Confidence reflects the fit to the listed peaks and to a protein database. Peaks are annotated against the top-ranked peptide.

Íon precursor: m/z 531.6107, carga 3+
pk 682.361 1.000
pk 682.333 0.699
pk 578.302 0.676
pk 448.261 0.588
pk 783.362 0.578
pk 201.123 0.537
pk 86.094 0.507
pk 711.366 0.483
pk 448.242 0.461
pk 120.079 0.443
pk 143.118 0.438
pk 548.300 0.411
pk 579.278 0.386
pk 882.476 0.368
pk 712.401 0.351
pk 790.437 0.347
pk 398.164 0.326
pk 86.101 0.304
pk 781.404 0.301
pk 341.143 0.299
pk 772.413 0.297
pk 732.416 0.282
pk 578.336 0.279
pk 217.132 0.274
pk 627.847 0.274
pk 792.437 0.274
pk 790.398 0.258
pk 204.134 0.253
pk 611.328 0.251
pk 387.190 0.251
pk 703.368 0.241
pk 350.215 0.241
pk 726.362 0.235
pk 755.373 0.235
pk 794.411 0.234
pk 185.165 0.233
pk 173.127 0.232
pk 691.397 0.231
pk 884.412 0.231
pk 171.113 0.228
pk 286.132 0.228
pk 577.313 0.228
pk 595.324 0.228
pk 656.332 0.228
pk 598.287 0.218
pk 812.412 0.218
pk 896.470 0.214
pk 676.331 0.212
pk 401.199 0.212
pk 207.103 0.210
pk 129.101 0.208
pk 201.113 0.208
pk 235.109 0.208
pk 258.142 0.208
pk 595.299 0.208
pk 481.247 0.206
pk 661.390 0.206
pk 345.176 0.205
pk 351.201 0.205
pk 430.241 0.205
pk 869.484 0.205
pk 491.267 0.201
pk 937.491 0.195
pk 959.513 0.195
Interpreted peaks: y6 (682.361), y5-NH3 (578.302), y4 (448.261), b2 (201.123), Imm-L/I (86.094), b7 (711.366), Imm-F (120.079), y8 (882.476), internal-PNEG (398.164), internal-PNE (341.143), y2 (204.134), b8-H2O (794.411), a2 (173.127), y5 (595.324), b6 (598.287), b8 (812.412), y1-H2O (129.101), y3 (351.201)
Rank 1: VTPNEGLTVSFPFGK [0.99]
PTMs: none
Chemical formula: C74H113N17O22
Calculated monoisotopic mass: 1591.8246 Da
Mass error: -9.0 ppm
Share of listed intensity explained: 36%
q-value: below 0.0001
Neutral mass: 1591.810 Da

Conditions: Species of origin: Homo sapiens. The sample: strain: 201B7 induced pluripotent stem cell line (passage 32); material: cell lysate tryptic digest. Enzymatic digestion was performed using trypsin. Source instrument: TripleTOF 5600.